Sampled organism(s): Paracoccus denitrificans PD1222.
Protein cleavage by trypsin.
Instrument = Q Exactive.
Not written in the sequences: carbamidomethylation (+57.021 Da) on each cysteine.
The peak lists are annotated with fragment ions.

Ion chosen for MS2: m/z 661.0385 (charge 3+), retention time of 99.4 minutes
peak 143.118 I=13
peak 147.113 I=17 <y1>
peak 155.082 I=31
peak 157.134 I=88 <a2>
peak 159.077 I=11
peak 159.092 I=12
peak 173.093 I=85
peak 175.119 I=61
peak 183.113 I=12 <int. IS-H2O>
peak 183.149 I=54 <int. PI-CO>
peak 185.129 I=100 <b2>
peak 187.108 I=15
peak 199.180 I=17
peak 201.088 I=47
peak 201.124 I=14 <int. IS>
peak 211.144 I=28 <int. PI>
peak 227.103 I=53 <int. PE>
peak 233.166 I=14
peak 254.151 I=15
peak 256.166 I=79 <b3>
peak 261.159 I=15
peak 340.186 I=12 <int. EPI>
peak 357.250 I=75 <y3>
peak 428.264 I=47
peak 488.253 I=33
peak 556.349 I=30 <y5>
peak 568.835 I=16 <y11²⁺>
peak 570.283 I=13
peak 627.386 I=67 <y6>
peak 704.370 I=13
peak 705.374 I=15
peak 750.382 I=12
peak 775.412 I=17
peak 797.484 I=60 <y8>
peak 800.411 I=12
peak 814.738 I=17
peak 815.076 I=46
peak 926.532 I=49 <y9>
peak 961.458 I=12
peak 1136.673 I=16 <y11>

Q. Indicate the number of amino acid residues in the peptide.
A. 19 residues.

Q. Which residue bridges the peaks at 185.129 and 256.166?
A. The two peaks differ by 71.037; this matches alanine (A), residue mass 71.037.

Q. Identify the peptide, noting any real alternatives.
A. ALAISYPEPIEGIAAQPLK
Chance of being right: 99%

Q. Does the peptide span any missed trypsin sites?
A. None.